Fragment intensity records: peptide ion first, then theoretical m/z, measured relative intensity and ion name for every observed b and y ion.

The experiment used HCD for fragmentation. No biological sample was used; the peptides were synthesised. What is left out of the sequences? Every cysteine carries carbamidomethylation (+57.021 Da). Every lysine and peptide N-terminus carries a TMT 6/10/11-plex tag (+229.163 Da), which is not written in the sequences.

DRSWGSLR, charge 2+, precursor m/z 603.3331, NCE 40
175.119 -- 1000 <y1>
288.203 -- 60 <y2>
345.197 -- 180 <b1>
375.235 -- 90 <y3>
431.238 -- 250 <y7(2+)>
432.257 -- 60 <y4>
459.735 -- 40 <b6(2+)>
501.298 -- 40 <b2>
516.277 -- 50 <b7(2+)>
588.330 -- 50 <b3>
618.336 -- 80 <y5>
705.368 -- 150 <y6>
831.431 -- 40 <b5>
861.469 -- 40 <y7>
918.463 -- 60 <b6>

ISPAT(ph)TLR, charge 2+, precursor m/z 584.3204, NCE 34
175.119 -- 1000 <y1>
288.203 -- 140 <y2>
343.254 -- 810 <b1>
389.251 -- 520 <y3>
430.286 -- 610 <b2>
598.376 -- 210 <b4>
825.387 -- 40 <y7>

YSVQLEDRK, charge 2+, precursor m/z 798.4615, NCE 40
376.276 -- 1000 <y1>
393.234 -- 500 <b1>
480.266 -- 520 <b2>
532.377 -- 800 <y2>
579.334 -- 300 <b3>
647.404 -- 330 <y3>
707.393 -- 430 <b4>
820.477 -- 210 <b5>
949.519 -- 190 <b6>
1064.546 -- 320 <b7>
1116.657 -- 90 <y7>
1203.689 -- 180 <y8>
1220.647 -- 140 <b8>

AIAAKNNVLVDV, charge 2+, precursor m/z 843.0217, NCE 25
233.113 -- 10 <y2>
301.207 -- 60 <b1>
414.291 -- 50 <b2>
485.328 -- 50 <b3>
514.337 -- 30 <b6(2+)>
556.366 -- 20 <b4>
571.358 -- 80 <b7(2+)>
620.893 -- 350 <b8(2+)>
677.435 -- 620 <b9(2+)>
726.969 -- 1000 <b10(2+)>
784.482 -- 930 <b11(2+)>
913.624 -- 20 <b5>
1129.678 -- 20 <y8>
1240.778 -- 10 <b8>
1271.752 -- 40 <y10>
1384.836 -- 20 <y11>

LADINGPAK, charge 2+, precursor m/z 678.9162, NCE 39
343.254 -- 390 <b1>
376.276 -- 320 <y1>
414.291 -- 200 <b2>
529.318 -- 1000 <b3>
544.366 -- 250 <y3>
601.387 -- 370 <y4>
642.402 -- 160 <b4>
715.430 -- 260 <y5>
756.445 -- 180 <b5>
813.467 -- 120 <b6>
828.514 -- 230 <y6>
910.520 -- 20 <b7>
943.541 -- 80 <y7>
981.557 -- 40 <b8>
1014.578 -- 120 <y8>

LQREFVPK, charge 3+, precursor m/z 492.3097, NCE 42
237.168 -- 130 <y2(2+)>
314.211 -- 120 <b3(2+)>
343.254 -- 190 <b1>
376.276 -- 310 <y1>
378.732 -- 160 <b4(2+)>
452.266 -- 130 <b5(2+)>
471.313 -- 150 <b2>
473.328 -- 1000 <y2>
501.800 -- 60 <b6(2+)>
502.808 -- 20 <y6(2+)>
550.327 -- 20 <b7(2+)>
566.837 -- 20 <y7(2+)>
572.397 -- 50 <y3>
627.414 -- 10 <b3>
719.465 -- 20 <y4>
756.457 -- 20 <b4>
848.508 -- 30 <y5>
903.525 -- 40 <b5>
1002.593 -- 30 <b6>

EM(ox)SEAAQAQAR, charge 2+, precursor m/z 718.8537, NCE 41
175.119 -- 1000 <y1>
246.156 -- 170 <y2>
359.213 -- 910 <b1>
374.215 -- 110 <y3>
445.252 -- 190 <y4>
506.248 -- 70 <b2>
573.310 -- 120 <y5>
593.280 -- 40 <b3>
644.347 -- 660 <y6>
715.385 -- 680 <y7>
722.323 -- 190 <b4>
793.360 -- 260 <b5>
844.427 -- 650 <y8>
864.397 -- 210 <b6>
931.459 -- 600 <y9>
992.456 -- 80 <b7>
1063.493 -- 60 <b8>
1262.588 -- 30 <b10>